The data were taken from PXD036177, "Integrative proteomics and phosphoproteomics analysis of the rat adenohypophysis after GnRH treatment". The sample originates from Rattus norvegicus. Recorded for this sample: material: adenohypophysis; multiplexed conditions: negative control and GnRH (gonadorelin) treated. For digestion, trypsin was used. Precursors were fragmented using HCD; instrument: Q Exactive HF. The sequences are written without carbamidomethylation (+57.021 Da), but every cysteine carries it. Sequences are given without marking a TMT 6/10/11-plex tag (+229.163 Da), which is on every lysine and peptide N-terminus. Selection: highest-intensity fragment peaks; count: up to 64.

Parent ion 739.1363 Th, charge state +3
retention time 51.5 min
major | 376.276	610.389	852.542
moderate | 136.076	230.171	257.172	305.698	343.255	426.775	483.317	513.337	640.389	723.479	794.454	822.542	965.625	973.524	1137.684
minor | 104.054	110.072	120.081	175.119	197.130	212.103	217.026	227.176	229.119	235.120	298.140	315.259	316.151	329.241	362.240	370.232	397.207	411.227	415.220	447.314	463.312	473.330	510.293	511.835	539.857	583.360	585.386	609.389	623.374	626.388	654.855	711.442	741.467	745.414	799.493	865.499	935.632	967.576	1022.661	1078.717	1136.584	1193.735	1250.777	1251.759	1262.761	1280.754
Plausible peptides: {"IPAEVLILN[Deamidated]SIVLPHK": "99%"}
Modifications: deamidation on N9
Theoretical neutral mass: 2214.3757 Da
Precursor mass error: +5.1 ppm
Matched intensity: 68%
Taxon: Rattus norvegicus
Measured neutral mass: 2214.387 Da
Annotated peaks: 110.072 imm H | 227.176 int. LI | 229.119 int. EV | 230.171 cleaved tag | 235.120 int. PH | 257.172 y2++ | 298.140 int. PAE | 305.698 y3++ | 315.259 a1 | 316.151 int. LN[Deamidated]S | 343.255 b1 | 362.240 y4++ | 376.276 y1 | 397.207 int. PAEV | 415.220 int. N[Deamidated]SIV | 510.293 int. PAEVL | 511.835 y7++ | 513.337 y2 | 610.389 y3 | 623.374 int. PAEVLI | 640.389 b4 | 723.479 y4 | 822.542 y5 | 852.542 b6 | 935.632 y6 | 965.625 b7 | 1022.661 y7 | 1078.717 b8 | 1137.684 y8 | 1193.735 b9 | 1250.777 y9 | 1262.761 b10-H2O